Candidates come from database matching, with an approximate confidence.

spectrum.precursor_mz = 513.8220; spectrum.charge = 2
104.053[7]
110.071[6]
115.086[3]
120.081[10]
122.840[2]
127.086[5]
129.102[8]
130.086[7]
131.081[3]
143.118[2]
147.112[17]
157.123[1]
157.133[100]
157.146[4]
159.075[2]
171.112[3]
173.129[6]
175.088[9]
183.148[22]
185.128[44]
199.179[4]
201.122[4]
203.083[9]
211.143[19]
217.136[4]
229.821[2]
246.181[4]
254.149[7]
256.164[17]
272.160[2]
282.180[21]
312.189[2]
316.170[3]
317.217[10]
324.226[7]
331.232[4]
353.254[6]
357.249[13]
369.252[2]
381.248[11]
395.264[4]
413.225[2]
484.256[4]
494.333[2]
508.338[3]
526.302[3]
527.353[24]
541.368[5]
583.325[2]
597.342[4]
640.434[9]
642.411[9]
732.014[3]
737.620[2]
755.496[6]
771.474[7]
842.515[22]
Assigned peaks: 147.112 y1+ +K, 246.181 y2+ +V, 317.217 y3+ +A, 527.353 y5+ +PI, 640.434 y6+ +L, 771.474 y7+ +M, 842.515 y8+ +A, 185.128 b2+ +AI, 256.164 b3+ +A, 597.342 b6+ +MLP, 129.102 y1-H2O+, 130.086 y1-NH3+, 157.133 a2+, 143.118 int(AV-CO), 171.112 int(AV), 175.088 int(AM-CO), 183.148 int(LP-CO), 203.083 int(AM), 211.143 int(LP), 282.180 int(PIA), 316.170 int(IAM), 324.226 int(LPI), 381.248 int(PIAV), 395.264 int(LPIA), 104.053 immonium M
Peptide: AIAMLPIAVK
Reliability: very strong
Mods: none | Molecular formula: C48H87N11O11S | Theoretical neutral mass: 1025.6307 Da | Precursor mass error: -1.2 ppm | Share of listed intensity explained: 74% | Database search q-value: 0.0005 | Stretches of unproven order: A1-I2

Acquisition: The digestion used trypsin. Run on Q Exactive, fragmented with HCD.